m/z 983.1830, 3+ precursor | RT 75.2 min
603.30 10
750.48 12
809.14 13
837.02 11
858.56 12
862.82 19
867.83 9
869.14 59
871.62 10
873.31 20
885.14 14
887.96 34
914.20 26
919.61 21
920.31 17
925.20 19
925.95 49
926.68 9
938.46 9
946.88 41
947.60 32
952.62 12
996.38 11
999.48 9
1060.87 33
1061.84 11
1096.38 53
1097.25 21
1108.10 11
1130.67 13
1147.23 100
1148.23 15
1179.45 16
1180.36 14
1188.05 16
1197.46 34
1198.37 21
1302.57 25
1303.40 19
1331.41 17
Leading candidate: [+42.0106]-MNGPLTTAEVFQLNSVAGGLRPGTISFK
Match confidence: 0.90
Alternative assignments: none
Modifications: acetylation on the N-terminus; Elemental formula: C131H211N35O40S; Precursor error: -0.1 ppm; Intensity explained: 35%; Bond coverage: 8 of 27; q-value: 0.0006; Source protein: Clathrin heavy chain (TCDM_03193, V5BJW2); Residues: 1-28; Species: Trypanosoma cruzi; Observed mass: 2946.527 Da; Residues whose order the peaks leave open: G3-L5, F11-Q12, L13-K28
Assigned peaks: 1096.38 [y21²⁺], 925.95 [y27³⁺], 946.88 [y18²⁺], 1197.46 [y23²⁺], 887.96 [y26³⁺], 1060.87 [y20²⁺], 1302.57 [y13 or y25²⁺], 873.31 [y17²⁺ or b16²⁺], 809.14 [y16²⁺], 996.38 [y19²⁺]

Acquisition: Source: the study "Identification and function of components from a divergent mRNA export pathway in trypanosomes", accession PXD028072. The sample is from Trypanosoma cruzi Dm28c. The sample: strain: Dm28c; treatment: pull-down bait TcSub2. Proteins were subjected to digestion with trypsin. Source instrument: LTQ Orbitrap XL ETD. The fragment scans are low resolution (about ±0.5 m/z).